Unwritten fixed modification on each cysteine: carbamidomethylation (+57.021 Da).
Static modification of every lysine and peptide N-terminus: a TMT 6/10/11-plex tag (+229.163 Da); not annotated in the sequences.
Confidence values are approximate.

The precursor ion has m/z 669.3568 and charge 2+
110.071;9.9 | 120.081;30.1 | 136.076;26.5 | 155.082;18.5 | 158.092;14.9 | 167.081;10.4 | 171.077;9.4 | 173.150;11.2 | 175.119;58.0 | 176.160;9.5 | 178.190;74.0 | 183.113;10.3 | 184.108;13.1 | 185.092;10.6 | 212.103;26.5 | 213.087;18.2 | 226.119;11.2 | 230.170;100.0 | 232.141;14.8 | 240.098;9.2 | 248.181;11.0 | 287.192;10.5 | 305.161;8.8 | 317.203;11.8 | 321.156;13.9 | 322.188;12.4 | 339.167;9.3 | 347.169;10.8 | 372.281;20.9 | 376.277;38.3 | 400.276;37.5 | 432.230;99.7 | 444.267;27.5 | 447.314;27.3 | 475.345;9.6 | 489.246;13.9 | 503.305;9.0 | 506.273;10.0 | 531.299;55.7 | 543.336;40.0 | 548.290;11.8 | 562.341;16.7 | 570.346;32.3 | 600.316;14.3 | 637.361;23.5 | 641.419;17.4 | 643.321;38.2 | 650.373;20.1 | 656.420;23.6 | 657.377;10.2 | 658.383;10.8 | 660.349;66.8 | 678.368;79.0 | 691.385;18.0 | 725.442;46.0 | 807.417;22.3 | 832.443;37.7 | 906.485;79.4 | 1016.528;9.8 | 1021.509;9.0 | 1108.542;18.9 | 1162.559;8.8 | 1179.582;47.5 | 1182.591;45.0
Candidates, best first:
#1 SDVFPGPSFR (very strong)
Elemental formula: C59[13C]4H93N14[15N]O17 | Calculated mass: 1336.6978 Da | Precursor error: +0.9 ppm | Matched intensity: 48% | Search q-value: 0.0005 | Residues the ladder does not order: P5-G6, P7-S8
Identified fragments: {"y1": 175.12, "y2": 322.19, "y4": 506.27, "y6": 660.35, "y7": 807.42, "y8": 906.49, "y9": 1021.51, "b1": 317.20, "b2": 432.23, "b3": 531.30, "b4": 678.37, "b6": 832.44, "b8": 1016.53, "y1-NH3": 158.09, "y2-NH3": 305.16, "y4-NH3": 489.25, "y6-NH3": 643.32, "a3": 503.31, "a4": 650.37, "int. PGPS": 339.17, "imm. F": 120.08, "cleaved tag": 230.17}

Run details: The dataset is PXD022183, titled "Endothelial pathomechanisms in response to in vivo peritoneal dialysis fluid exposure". organism=Homo sapiens. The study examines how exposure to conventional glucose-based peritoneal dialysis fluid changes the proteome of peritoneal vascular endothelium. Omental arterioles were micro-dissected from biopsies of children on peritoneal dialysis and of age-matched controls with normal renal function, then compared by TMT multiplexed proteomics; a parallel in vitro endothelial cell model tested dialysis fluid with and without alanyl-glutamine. Micro-dissected arteriolar rings lysed in urea/thiourea/CHAPS buffer, FASP tryptic digestion, TMT 10-plex labelling, pooled, high-pH reverse-phase offline fractionation, low-pH nano-LC-MS/MS with data-dependent top-15 HCD on Orbitrap. The protease here was trypsin. Acquired on Q Exactive with HCD.